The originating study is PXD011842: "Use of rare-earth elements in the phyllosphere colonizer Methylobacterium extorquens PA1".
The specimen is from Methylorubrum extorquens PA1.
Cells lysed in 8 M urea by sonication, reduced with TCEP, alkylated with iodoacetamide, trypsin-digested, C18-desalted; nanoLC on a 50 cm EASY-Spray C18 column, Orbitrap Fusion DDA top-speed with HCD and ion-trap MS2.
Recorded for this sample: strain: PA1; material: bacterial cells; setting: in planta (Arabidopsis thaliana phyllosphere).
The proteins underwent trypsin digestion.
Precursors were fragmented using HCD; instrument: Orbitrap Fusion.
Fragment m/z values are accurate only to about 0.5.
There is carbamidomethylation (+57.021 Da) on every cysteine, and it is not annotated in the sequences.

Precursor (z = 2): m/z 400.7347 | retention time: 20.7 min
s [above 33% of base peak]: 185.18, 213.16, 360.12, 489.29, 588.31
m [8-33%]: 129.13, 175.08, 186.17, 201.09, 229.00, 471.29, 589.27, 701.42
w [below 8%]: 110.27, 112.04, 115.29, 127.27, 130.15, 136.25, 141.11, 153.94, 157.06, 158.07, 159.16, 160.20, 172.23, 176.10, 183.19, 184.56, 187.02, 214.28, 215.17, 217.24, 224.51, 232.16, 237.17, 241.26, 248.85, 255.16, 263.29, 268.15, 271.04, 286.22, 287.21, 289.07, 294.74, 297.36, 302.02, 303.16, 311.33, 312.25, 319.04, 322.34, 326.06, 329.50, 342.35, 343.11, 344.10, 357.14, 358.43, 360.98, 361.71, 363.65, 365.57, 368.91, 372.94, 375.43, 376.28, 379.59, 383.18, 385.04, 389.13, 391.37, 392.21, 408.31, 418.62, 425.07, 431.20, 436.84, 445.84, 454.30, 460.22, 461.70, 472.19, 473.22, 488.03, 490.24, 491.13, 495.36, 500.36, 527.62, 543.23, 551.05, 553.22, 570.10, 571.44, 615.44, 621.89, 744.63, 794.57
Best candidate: VLVEGAGR
Reliability: 99%
Mods: none; Error: -0.4 ppm; Intensity explained: 61%; From protein: Lon protease (lon, A0AAX3WQH4); Taxon: Methylorubrum extorquens; Residues the ladder does not order: none
Fragment assignments:
157.06 y1-H2O
175.08 y1
185.18 a2
213.16 b2
232.16 y2
303.16 y3
312.25 b3
360.12 y4
360.98 y4 isotope
471.29 y5-H2O
489.29 y5
490.24 y5 isotope
588.31 y6
589.27 y6 isotope
701.42 y7